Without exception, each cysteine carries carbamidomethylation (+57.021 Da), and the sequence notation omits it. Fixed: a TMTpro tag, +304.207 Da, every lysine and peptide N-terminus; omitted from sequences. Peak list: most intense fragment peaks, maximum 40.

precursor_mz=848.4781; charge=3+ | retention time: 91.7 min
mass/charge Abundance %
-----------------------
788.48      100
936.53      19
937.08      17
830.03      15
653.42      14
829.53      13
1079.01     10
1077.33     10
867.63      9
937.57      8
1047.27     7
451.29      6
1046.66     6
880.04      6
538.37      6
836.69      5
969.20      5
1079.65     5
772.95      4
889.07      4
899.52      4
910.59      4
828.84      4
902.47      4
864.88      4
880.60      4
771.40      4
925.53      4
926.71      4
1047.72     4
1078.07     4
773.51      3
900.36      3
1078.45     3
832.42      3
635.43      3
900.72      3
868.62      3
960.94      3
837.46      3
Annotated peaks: 451.29 y1 +K; 538.37 y2 +S; 653.42 y3 +D; 867.63 y5 +TL; 889.07 b14 2+; 1046.66 b17 2+ +LDS; 635.43 y3-H2O; 902.47 b6-NH3; 772.95 b12-H2O 2+; 829.53 b13-H2O 2+; 936.53 b15-H2O 2+; 868.62 y5 isotope
Sequence: TSQIQGQVSEVTLTLDSK picked at isotope +1
Reliability: 0.60
Also possible: something unlisted (0.40)

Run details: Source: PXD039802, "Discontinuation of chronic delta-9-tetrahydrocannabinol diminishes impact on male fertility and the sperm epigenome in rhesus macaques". The sample material stems from Macaca mulatta. The sample: run type: fraction series; material: seminal fluid; mixed conditions: pre-THC, moderate THC, heavy THC and post-discontinuation samples plus pooled reference. The protein sample was treated with trypsin for digestion. Tandem mass spectra were obtained on Orbitrap Fusion. The fragment scans are low resolution (about ±0.5 m/z).